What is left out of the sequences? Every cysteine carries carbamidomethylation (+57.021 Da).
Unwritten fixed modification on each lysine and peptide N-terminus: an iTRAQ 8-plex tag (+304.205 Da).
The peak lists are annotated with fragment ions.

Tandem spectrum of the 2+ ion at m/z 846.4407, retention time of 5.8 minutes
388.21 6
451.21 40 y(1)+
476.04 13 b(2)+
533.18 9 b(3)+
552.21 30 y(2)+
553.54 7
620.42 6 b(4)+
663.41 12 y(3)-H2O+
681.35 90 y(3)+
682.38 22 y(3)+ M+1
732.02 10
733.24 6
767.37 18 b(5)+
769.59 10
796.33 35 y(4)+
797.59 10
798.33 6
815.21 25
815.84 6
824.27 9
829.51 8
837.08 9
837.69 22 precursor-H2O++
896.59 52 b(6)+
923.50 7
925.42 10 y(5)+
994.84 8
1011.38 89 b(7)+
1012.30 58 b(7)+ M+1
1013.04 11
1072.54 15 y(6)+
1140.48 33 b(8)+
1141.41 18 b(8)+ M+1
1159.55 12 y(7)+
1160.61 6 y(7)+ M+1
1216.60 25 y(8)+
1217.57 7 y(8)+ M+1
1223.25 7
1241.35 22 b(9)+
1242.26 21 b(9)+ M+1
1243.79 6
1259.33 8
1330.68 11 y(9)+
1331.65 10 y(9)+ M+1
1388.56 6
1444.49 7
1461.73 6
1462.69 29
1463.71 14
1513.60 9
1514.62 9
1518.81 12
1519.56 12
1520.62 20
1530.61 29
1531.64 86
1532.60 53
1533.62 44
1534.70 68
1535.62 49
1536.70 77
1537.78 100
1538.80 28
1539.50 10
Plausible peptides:
- GNGSFEDETK	0.99
Elemental formula: C58[13C]14H114N18[15N]2O26 | Precursor mass error: +2.7 ppm | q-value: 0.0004 | Taxon: Saccharomyces cerevisiae | Order not fixed by the main ion series: none

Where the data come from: Biological source: Saccharomyces cerevisiae. Digestion was done with trypsin. Fragmentation was done with CID. Fragments were measured at unit resolution, so match them within 0.5 m/z.